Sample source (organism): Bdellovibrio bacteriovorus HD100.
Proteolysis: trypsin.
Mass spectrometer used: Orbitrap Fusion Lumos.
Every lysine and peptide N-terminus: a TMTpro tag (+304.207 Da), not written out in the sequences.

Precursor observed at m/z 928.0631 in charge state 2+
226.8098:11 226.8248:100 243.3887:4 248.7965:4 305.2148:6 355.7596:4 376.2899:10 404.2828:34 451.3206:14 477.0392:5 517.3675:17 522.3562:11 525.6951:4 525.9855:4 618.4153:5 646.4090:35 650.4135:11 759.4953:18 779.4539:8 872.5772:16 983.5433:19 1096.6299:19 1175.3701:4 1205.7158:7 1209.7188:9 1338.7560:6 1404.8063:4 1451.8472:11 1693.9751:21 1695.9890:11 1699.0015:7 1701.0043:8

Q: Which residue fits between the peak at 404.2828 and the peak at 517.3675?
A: The residue mass of leucine or isoleucine (L/I) is 113.0841, which matches the gap of 113.0847.

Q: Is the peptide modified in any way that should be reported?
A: No, none to report.

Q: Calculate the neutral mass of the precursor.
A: 1854.112 Da, found by subtracting 1.00728 from the m/z and multiplying the difference by 2.

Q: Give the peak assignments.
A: 451.3206 = y1 +K | 522.3562 = y2 +A | 650.4135 = y3 +Q | 779.4539 = y4 +E | 983.5433 = y6 +GF | 1096.6299 = y7 +L | 1209.7188 = y8 +I | 1338.7560 = y9 +E | 1451.8472 = y10 +L | 404.2828 = b1 +V | 517.3675 = b2 +L | 646.4090 = b3 +E | 759.4953 = b4 +I | 872.5772 = b5 +L | 1205.7158 = b8 +GFE | 1404.8063 = b10 +QA | 376.2899 = a1 | 618.4153 = a3 | 305.2148 = intact tag

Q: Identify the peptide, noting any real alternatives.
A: VLEILGFEQAK - firm

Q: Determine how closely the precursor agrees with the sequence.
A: The calculated m/z is 928.0629, so the error is +0.3 ppm.

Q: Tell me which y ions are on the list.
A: y1, y2, y3, y4, y6, y7, y8, y9 and y10.